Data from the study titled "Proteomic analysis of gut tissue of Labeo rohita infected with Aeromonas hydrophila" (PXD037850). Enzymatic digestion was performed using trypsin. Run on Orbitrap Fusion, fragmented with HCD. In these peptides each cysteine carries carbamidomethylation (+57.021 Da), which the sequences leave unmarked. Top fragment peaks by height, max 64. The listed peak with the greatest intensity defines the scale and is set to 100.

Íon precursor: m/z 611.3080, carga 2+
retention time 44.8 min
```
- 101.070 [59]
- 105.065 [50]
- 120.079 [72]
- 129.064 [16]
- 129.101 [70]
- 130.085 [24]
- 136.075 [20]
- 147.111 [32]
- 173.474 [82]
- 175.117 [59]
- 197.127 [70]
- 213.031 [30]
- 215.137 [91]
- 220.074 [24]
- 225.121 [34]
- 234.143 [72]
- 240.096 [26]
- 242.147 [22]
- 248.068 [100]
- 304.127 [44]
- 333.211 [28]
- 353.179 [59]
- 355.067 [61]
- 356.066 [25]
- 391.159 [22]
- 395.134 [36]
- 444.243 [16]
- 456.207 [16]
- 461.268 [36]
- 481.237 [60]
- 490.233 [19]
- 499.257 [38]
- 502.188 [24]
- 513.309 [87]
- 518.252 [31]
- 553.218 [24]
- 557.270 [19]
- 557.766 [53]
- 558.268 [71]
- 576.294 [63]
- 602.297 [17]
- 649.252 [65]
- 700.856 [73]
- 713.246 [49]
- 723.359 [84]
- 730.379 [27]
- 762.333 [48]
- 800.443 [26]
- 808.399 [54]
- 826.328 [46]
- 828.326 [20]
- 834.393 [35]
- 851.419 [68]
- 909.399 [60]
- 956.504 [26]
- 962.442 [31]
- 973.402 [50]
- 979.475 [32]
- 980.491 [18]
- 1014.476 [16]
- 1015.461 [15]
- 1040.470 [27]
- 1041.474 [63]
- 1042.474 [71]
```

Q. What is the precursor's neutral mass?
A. 1220.601 Da = 2 × (m/z − 1.00728).

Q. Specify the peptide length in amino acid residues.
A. Its length is 10 residues.

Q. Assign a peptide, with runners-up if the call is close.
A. ELQQFDQVSK
ID confidence: 99%

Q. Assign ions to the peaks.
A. y1+ = 147.111, y2+ = 234.143, y3+ = 333.211, y4+ = 461.268, y5+ = 576.294, y6+ = 723.359, y7+ = 851.419, y8+ = 979.475, y1-H2O+ = 129.101, y1-NH3+ = 130.085, y4-NH3+ = 444.243, y7-NH3+ = 834.393, y8-NH3+ = 962.442, b2-H2O+ = 225.121, b3-H2O+ = 353.179, b4-H2O+ = 481.237, a2+ = 215.137, parent-H2O++ = 602.297, int QFD = 391.159, Imm-Q = 101.070, Imm-F = 120.079